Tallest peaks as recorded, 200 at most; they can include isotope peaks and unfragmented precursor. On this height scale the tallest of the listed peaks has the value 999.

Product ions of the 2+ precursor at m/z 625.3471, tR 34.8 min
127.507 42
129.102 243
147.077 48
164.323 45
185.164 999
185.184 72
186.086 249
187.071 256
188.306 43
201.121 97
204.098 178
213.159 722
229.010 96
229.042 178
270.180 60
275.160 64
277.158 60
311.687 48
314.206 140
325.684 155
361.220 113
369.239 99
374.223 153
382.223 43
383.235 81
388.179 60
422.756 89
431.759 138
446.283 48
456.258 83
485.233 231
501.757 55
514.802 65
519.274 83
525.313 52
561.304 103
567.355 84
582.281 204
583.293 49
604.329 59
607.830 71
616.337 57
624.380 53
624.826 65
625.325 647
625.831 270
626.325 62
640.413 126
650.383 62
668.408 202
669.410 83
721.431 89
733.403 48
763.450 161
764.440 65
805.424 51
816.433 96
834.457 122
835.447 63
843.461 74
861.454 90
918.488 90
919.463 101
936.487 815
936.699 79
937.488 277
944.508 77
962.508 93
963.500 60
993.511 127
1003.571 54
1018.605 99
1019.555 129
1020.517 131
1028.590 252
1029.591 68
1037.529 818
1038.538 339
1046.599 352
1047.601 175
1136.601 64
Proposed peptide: IVTPRTPPPSQG
Assignment confidence: 0.99
Runners-up: none
Mods: none | Protein: Myelin basic protein (MBP, P02686) | Residues: 227-238 | Organism: Homo sapiens | Observed mass: 1248.680 Da | Stretches of unproven order: P4-R5, P9-S10, Q11-G12
What each peak is: 185.164 -> a2; 1037.529 -> y10; 936.487 -> y9; 213.159 -> b2; 1046.599 -> b10; 1038.538 -> y10 iso1; 937.488 -> y9 iso1; 187.071 -> y2-17; 1028.590 -> b10-18; 186.086 -> y2-18; 485.233 -> y5; 582.281 -> y6; 668.408 -> b6; 204.098 -> y2; 1047.601 -> b10 iso1; 374.223 -> b7-18^2; 314.206 -> b3; 431.759 -> b8^2; 1020.517 -> y10-17; 640.413 -> a6; 919.463 -> y9-17; 1018.605 -> a10; 201.121 -> internal VT; 918.488 -> y9-18; 422.756 -> b8-18^2; 567.355 -> b5; 519.274 -> y10^2; 669.410 -> b6 iso1; 456.258 -> internal TPRT; 383.235 -> b7^2; 1029.591 -> b10-18 iso1; 514.802 -> b10-18^2; 1136.601 -> y11; 388.179 -> y4; 616.337 -> precursor-18^2

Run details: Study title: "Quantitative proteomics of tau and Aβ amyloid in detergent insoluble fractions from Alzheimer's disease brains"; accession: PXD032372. This one is from Homo sapiens. Experimental condition: material: frontal cortex; clinical group: Alzheimer's disease. Digestion was done with Lys-N. Mass spectrometer Orbitrap Eclipse, fragmentation HCD.